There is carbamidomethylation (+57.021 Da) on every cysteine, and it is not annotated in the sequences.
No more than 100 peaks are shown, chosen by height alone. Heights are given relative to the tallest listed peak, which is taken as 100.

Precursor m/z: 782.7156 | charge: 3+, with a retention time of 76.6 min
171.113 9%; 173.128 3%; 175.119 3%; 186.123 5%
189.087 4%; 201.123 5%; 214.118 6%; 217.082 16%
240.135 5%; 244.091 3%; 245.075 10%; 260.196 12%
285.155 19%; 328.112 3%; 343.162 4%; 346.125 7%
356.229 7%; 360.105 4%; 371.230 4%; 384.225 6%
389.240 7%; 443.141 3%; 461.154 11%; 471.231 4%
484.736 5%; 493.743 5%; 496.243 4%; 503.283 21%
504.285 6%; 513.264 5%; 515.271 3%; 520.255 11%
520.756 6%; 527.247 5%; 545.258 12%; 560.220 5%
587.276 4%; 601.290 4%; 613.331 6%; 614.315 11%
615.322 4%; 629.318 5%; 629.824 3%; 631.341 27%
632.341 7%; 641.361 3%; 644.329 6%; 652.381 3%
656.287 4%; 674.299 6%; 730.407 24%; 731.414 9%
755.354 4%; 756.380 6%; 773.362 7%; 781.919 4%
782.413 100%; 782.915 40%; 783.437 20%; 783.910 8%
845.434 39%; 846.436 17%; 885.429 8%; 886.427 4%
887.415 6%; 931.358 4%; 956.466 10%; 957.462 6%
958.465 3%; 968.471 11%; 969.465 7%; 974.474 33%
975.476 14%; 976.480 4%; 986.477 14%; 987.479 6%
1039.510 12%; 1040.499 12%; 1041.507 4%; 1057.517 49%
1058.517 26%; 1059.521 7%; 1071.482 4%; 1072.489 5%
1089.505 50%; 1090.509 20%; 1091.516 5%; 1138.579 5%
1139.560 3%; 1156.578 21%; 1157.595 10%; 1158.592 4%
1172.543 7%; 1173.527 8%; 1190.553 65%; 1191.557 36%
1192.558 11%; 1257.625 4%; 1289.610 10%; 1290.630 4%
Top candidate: GLNVEKDETAVTDEDVQNELK
Estimated confidence: 99%
Modified residues: none
Mass error: +0.7 ppm
Cleavages seen: 18 of 20
Protein match: Trigger factor (tig, A0ABM5LZT8)
Location: 123-143
Measured neutral mass: 2345.125 Da
Residues whose order the peaks leave open: G1-L2, L20-K21
Annotation: 171.113 b2, 173.128 int(VT-CO), 186.123 int(NV-CO), 189.087 int(TD-CO), 201.123 int(VT), 214.118 int(NV), 217.082 int(TD), 244.091 int(NE), 245.075 int(DE), 260.196 y2, 285.155 b3, 328.112 int(DET-H2O), 343.162 int(NVE), 346.125 int(DET), 356.229 a4, 360.105 int(DED), 371.230 y3-H2O, 384.225 b4, 389.240 y3, 461.154 int(TDED), 484.736 b9-H2O²⁺, 493.743 b9²⁺, 496.243 b5-NH3, 503.283 y4, 504.285 y4 M+1, 513.264 b5, 520.255 b10-H2O²⁺, 520.756 b10-H2O²⁺ M+1, 545.258 y9²⁺, 613.331 y5-H2O, 614.315 y5-NH3, 615.322 y5-NH3 M+1, 629.318 b12²⁺, 629.824 b12²⁺ M+1, 631.341 y5, 632.341 y5 M+1, 641.361 b6, 730.407 y6, 731.414 y6 M+1, 756.380 b7, 845.434 y7, 846.436 y7 M+1, 885.429 b8, 886.427 b8 M+1, 956.466 y8-H2O, 957.462 y8-H2O M+1, 958.465 y8-H2O M+2, 968.471 b9-H2O, 974.474 y8, 975.476 y8 M+1, 976.480 y8 M+2, 986.477 b9, 987.479 b9 M+1, 1039.510 b10-H2O, 1040.499 b10-NH3, 1041.507 b10-NH3 M+1, 1057.517 b10, 1058.517 b10 M+1, 1059.521 b10 M+2, 1071.482 y9-H2O, 1072.489 y9-NH3, 1089.505 y9, 1090.509 y9 M+1, 1091.516 y9 M+2, 1138.579 b11-H2O, 1139.560 b11-NH3, 1156.578 b11, 1172.543 y10-H2O, 1173.527 y10-NH3, 1190.553 y10, 1191.557 y10 M+1, 1192.558 y10 M+2, 1257.625 b12, 1289.610 y11

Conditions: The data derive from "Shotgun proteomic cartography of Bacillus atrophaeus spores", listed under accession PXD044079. Material from Bacillus atrophaeus ATCC 9372 was analysed. Digestion enzyme: trypsin. MS instrument: Q Exactive HF.